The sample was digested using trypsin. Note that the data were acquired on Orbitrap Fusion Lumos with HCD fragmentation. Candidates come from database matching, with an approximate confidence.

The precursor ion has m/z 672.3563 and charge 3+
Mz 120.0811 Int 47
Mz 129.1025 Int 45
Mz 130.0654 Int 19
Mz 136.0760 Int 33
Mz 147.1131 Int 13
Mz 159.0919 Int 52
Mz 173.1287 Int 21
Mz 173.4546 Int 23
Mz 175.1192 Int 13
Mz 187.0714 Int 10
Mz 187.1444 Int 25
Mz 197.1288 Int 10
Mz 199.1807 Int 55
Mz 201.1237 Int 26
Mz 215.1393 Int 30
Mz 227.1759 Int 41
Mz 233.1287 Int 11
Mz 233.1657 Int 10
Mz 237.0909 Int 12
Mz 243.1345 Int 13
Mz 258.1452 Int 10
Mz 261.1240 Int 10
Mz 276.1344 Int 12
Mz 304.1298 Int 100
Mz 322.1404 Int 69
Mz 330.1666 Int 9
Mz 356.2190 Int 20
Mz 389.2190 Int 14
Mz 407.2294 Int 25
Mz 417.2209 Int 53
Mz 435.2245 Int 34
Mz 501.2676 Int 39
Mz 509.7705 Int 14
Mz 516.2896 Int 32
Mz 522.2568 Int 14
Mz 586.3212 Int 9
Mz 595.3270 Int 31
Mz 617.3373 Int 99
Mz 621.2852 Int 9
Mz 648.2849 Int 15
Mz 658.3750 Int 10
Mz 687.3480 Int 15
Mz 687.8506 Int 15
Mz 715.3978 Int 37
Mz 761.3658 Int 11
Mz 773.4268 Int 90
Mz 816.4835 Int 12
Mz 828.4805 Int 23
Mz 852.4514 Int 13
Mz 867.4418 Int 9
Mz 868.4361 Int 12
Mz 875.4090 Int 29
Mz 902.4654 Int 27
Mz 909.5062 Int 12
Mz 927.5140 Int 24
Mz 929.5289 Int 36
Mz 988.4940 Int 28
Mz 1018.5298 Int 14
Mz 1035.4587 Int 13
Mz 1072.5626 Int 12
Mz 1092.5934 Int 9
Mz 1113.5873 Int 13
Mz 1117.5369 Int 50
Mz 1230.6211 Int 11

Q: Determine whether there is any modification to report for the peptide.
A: No.

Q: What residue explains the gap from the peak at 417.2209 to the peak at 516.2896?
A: The two peaks differ by 99.0687; this matches valine (V), residue mass 99.0684.

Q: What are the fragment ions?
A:
y1 +R 175.1192
y4 +ANG 417.2209
y5 +V 516.2896
y6 +T 617.3373
y8 +GV 773.4268
y9 +E 902.4654
b2 +IT 215.1393
b3 +D 330.1666
b6 +IKS 658.3750
b9 +PAT 927.5140
b10 +W 1113.5873
b2-H2O 197.1288
b9-H2O 909.5062
a2 187.1444
GVT internal 258.1452
imm. W 159.0919

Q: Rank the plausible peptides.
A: ITDIKSPATWEGVTVANGR, 0.99
Likely co-fragmented peptide: ILELNLNEEEK, 2+, precursor 672.36. Ions: y1 147.1131, b2 227.1759, b3 356.2190, y5 648.2849, y6 761.3658, y7 875.4090, y8 988.4940, y9 1117.5369, y10 1230.6211